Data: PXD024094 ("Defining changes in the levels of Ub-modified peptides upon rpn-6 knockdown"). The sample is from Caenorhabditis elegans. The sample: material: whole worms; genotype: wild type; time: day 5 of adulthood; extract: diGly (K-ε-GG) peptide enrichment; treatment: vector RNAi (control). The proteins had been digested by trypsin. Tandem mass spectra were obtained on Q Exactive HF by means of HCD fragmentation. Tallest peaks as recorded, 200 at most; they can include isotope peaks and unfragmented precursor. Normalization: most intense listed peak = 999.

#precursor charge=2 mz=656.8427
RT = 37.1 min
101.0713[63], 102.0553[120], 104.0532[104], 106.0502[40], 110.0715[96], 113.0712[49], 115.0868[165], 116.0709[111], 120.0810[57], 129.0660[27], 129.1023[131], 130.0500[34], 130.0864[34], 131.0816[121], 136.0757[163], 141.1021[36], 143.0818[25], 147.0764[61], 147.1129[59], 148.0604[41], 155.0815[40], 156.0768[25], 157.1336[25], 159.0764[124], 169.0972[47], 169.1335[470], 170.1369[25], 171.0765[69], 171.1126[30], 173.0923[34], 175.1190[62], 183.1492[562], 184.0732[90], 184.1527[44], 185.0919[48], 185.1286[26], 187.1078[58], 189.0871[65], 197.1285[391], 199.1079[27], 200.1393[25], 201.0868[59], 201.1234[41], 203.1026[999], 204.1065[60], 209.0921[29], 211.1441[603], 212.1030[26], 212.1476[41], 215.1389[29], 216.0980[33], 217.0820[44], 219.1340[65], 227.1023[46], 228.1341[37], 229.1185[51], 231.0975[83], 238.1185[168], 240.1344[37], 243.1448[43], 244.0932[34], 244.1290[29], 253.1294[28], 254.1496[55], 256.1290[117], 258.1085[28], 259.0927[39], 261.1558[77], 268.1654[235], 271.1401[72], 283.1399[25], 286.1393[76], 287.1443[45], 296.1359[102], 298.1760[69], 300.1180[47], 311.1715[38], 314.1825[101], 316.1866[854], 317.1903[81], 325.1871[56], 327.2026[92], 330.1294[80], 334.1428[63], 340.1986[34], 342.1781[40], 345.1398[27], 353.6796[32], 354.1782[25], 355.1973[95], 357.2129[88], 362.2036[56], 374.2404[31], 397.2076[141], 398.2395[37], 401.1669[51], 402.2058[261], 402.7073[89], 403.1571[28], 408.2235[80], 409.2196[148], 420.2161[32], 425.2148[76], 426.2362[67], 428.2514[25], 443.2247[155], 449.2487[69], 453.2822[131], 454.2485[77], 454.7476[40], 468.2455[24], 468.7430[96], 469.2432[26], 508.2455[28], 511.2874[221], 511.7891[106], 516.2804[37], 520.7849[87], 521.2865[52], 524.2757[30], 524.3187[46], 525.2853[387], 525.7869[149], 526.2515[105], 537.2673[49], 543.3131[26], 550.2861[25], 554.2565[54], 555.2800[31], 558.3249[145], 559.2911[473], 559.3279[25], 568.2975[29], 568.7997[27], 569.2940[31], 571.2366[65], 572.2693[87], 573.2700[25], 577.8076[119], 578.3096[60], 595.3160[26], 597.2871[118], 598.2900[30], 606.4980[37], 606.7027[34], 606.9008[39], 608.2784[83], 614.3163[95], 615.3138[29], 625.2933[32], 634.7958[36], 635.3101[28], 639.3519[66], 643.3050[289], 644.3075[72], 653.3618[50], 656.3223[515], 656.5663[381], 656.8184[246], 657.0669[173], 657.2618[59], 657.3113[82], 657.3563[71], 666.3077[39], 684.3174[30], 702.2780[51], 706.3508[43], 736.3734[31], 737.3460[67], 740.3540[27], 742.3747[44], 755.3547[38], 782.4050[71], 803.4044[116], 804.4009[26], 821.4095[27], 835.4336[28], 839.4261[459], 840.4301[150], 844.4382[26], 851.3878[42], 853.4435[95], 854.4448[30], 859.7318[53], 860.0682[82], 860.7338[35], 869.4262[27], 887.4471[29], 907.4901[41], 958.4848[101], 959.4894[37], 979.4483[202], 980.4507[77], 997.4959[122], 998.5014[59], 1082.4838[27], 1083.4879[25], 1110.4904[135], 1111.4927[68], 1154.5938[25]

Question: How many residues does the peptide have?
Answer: It contains 12 residues.

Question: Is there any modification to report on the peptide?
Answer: Yes. Mods: a diglycine remnant of ubiquitin on K9.

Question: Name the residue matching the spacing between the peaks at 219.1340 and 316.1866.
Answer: With a residue mass of 97.0528, proline (P) matches the gap of 97.0526.

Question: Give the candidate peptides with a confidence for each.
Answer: GTPVAEEAK[GG]PIS (prob. 99%)

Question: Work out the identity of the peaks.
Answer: 102.06 is Imm-E, 106.05 is y1, 131.08 is a2, 159.08 is b2, 201.12 is y2-H2O, 219.13 is y2, 228.13 is a3, 238.12 is b3-H2O, 256.13 is b3, 298.18 is y3-H2O, 316.19 is y3, 317.19 is y3 iso1, 327.20 is a4, 355.20 is b4, 398.24 is a5, 408.22 is b5-H2O, 426.24 is b5, 537.27 is b6-H2O, 555.28 is b6, 558.32 is y4, 559.33 is y4 iso1, 569.29 is y10-NH3++, 577.81 is y10++, 578.31 is y10++ iso1, 595.32 is b11-H2O++, 656.32 is a7, 666.31 is b7-H2O, 684.32 is b7, 737.35 is b8-H2O, 755.35 is b8, 887.45 is y7, 958.48 is y8, 959.49 is y8 iso1, 997.50 is b9, 998.50 is b9 iso1